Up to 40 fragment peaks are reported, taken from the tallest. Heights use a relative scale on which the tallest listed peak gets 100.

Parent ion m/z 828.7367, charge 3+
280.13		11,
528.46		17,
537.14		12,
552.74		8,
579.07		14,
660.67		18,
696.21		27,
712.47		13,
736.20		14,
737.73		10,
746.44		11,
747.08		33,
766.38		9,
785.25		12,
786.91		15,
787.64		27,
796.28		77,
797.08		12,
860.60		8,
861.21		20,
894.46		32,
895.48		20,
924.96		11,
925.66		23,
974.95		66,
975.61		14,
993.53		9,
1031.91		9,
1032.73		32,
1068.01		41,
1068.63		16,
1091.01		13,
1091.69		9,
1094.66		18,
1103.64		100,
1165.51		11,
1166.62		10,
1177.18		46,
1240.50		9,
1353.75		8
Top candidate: (+304.21)-SRGFGFVTYATVEEVDAAM(+15.99)N - confident, 99%
Modifications: an iTRAQ 8-plex tag on the N-terminus and oxidation on M19; Molecular formula: C102[13C]7H166N27[15N]O36S; Monoisotopic mass: 2483.1945 Da; Matched intensity: 51%; Cleavages seen: 12 of 19; Protein match: Heterogeneous nuclear ribonucleoprotein A1 (Hnrnpa1, P04256); Location: 54-73; Peptide ends: one end was not made by the enzyme
Matched peaks: 280.13 -> y2 | 528.46 -> b7++ | 537.14 -> y5 | 579.07 -> b8++ | 660.67 -> b9++ | 696.21 -> b10++ | 737.73 -> b11-H2O++ | 746.44 -> b11++ | 786.91 -> b12-H2O++ | 796.28 -> b12++ | 860.60 -> b13++ | 894.46 -> y8 | 895.48 -> y8 13C | 924.96 -> b14++ | 974.95 -> b15++ | 975.61 -> y9-H2O | 993.53 -> y9 | 1031.91 -> b16++ | 1068.01 -> b17++ | 1165.51 -> y11 | 1166.62 -> y11 13C

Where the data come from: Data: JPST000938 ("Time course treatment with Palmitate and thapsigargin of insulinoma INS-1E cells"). Material from Rattus rattus was analysed. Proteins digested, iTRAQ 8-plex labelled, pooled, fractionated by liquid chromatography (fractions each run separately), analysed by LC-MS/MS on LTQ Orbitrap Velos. Conditions of this sample: material: INS-1E insulinoma cells; strain: INS-1E. Peptides were generated by digestion with trypsin. Fragmentation: CID; instrument: LTQ Orbitrap Velos. Fragments were measured at unit resolution, so match them within 0.5 m/z.